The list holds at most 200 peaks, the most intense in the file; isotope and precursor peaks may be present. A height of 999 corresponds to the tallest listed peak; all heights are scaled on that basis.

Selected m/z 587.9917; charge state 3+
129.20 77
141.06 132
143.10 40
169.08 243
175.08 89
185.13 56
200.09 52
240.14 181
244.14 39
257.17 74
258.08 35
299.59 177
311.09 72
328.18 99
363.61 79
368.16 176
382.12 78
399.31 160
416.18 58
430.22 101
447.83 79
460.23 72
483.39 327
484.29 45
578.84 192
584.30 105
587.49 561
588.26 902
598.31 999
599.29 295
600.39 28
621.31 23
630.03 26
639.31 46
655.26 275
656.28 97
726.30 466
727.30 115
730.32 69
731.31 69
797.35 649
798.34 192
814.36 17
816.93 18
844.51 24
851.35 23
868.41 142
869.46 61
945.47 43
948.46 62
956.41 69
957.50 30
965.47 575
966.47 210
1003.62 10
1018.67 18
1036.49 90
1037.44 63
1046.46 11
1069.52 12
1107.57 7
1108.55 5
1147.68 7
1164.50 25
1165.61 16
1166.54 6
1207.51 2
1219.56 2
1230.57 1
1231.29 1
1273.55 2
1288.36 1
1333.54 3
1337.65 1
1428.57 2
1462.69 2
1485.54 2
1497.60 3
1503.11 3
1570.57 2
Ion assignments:
- 175.08: y1
- 240.14: b2-H2O
- 257.17: b5++
- 258.08: b2
- 299.59: y6++
- 328.18: b7++
- 399.31: b9++ or y8++
- 416.18: b4
- 430.22: y4
- 447.83: b10++
- 483.39: y10++ or b11++
- 584.30: b6
- 598.31: y6
- 599.29: y6 isotope
- 655.26: b7
- 656.28: b7 isotope
- 726.30: b8 or y7
- 797.35: y8 or b9
- 851.35: y9-NH3
- 868.41: y9
- 869.46: y9 isotope
- 965.47: y10 or b11
- 1036.49: y11 or b12
- 1107.57: y12
- 1108.55: y12 isotope
- 1164.50: b13
- 1165.61: b13 isotope
Best candidate: KESAPAAAAPAAQPALAAR 99%
Theoretical neutral mass: 1760.9533 Da
Intensity explained: 56%
Bonds covered: 9 of 18
Measured neutral mass: 1760.953 Da
Peptide ends: one end was not made by the enzyme
Order taken from the database: K1-E2, S3-A4, A8-P10, A11-Q13, P14-A15, L16-A18

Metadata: Proteolysis was carried out with trypsin. Recorded with HCD fragmentation (instrument: Orbitrap Fusion). Fragment masses are of low resolution, good to about 0.5 m/z.